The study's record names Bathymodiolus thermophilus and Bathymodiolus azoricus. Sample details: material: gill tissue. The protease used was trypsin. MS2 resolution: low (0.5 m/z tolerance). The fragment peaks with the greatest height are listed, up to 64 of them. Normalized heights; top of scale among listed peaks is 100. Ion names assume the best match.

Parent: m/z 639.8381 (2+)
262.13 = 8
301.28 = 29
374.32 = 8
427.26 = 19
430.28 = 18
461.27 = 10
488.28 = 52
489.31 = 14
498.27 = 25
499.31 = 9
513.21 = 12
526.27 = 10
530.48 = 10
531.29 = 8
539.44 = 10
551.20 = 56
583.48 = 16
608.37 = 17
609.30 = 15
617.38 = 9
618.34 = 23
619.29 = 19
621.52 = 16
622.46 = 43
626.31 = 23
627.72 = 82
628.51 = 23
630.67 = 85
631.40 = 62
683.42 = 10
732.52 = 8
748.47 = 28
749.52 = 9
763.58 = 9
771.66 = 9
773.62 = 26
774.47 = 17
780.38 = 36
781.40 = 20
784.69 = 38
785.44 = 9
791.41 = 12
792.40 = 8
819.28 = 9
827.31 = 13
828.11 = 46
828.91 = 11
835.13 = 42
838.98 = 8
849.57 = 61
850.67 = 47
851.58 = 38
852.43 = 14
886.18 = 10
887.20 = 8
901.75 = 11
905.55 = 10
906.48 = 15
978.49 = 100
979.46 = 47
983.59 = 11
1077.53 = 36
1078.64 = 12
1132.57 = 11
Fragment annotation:
ion	m/z
y(3) +NLK	374.32
y(4) +N	488.28
y(6) +LF	748.47
y(7) +T	849.57
y(8) +E	978.49
y(9) +V	1077.53
y(9) 2+	539.44
b(3) +NSV	301.28
b(4) +E	430.28
b(7) +TLF	791.41
b(8) +N	905.55
b(10) +NL	1132.57
y(5)-NH3	618.34
b(5)-H2O	513.21
b(6)-H2O	626.31
prec-H2O 2+	630.67
y(4) M+1	489.31
y(6) M+1	749.52
y(8) M+1	979.46
y(9) M+1	1078.64
Peptide candidates:
* NSVETLFNNLK	99%
Mods: none
Molecular formula: C56H91N15O19
Monoisotopic mass: 1277.6616 Da
Intensity explained: 39%
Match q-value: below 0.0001
Precursor neutral mass: 1277.662 Da
Stretches of unproven order: N1-S2, L6-F7, N9-L10